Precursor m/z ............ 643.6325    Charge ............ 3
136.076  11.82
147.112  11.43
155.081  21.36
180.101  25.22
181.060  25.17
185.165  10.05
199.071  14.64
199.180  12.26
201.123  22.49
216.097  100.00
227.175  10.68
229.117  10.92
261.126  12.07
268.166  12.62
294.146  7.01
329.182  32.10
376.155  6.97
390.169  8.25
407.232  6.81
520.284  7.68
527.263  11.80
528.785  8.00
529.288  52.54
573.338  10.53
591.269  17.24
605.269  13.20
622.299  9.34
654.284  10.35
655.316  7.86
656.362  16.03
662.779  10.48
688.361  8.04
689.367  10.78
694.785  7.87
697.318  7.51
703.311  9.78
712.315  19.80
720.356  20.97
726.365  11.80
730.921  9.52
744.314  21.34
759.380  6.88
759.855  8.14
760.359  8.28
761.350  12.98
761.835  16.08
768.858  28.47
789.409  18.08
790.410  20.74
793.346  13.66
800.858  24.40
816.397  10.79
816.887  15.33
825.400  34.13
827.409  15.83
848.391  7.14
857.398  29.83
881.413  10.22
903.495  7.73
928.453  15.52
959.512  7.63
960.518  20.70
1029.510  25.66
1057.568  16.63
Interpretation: SQLIVVEEGSEPSELM(ox)K + a calcium ion in place of two protons (+37.947 Da) (site open)
Probability correct: 0.90
Fragment ions: {"y1": 147.112, "y2": 294.146, "y3": 407.232, "y6": 720.356, "y12^2": 694.785, "y13^2": 744.314, "y14^2": 800.858, "y15^2": 857.398, "b2": 216.097, "b3": 329.182, "y6-64": 656.362, "y12-64^2": 662.779, "y13-64^2": 712.315, "y14-64^2": 768.858, "y15-64^2": 825.400, "y15-18^2": 848.391, "b2-17": 199.071, "parent-64^3": 622.299, "internal-ELM(ox)": 390.169}

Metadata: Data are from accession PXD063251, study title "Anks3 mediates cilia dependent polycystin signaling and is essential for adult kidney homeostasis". The sample material stems from Mus musculus. The sample: strain: Pkd1 flox/flox; Pax8rtTA; TetOCre; material: primary kidney cell culture; extract: anti-Anks3 immunoprecipitate, 75 kDa gel band. The protease here was trypsin. Run on Q Exactive Plus.